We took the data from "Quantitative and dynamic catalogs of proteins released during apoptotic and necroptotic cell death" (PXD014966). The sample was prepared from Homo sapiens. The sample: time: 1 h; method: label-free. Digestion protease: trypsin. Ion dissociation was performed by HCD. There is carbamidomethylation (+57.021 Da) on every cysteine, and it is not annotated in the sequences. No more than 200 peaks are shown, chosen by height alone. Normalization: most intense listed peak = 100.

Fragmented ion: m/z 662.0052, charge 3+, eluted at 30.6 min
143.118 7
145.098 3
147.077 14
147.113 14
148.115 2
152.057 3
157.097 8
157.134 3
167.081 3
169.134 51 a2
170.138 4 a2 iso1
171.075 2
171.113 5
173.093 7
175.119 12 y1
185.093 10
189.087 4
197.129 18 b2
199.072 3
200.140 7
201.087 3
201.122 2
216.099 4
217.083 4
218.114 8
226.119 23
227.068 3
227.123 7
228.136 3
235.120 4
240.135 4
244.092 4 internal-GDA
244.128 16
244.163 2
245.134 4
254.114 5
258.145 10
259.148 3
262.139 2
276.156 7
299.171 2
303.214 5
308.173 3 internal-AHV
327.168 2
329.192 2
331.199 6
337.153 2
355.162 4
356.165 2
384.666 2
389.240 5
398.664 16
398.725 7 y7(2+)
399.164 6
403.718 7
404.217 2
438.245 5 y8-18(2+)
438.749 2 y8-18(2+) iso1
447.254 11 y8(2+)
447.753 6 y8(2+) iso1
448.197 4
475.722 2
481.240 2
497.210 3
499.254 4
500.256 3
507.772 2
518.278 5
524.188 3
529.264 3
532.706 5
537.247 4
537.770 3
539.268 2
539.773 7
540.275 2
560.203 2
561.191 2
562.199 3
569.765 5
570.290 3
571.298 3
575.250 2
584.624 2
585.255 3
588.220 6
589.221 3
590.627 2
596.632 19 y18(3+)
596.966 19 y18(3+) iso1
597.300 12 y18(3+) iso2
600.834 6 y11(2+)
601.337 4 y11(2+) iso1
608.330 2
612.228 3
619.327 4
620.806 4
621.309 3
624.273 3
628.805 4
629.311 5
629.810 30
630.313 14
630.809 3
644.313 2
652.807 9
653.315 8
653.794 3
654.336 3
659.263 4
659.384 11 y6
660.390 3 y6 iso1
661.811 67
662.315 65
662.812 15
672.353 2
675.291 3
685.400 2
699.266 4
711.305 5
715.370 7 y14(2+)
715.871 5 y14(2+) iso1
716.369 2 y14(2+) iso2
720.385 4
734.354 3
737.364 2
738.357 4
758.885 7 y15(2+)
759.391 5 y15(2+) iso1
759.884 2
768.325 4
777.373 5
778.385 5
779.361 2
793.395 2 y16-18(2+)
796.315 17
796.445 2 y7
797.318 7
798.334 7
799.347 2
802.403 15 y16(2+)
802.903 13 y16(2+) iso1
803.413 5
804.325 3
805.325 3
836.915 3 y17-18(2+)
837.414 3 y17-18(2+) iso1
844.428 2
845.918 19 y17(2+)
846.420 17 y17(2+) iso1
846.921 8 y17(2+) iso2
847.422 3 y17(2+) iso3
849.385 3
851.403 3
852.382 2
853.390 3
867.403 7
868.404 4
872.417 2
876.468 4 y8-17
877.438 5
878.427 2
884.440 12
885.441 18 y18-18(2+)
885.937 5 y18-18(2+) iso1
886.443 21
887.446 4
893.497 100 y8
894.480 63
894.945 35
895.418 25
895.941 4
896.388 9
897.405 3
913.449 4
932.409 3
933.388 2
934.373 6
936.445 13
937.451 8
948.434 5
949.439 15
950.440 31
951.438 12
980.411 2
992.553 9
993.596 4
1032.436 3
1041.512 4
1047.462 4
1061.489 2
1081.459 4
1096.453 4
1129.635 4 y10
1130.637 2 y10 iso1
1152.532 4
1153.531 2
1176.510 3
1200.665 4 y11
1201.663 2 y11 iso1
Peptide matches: {"PVPSSSGGDAHVPHGSQVIR": "99%"}
PTMs: none; Formula: C84H134N28O28; Matched intensity: 30%; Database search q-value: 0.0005; From protein: Presequence protease, mitochondrial (PITRM1, Q5JRX3); Residues: 821-840; Neutral mass: 1982.994 Da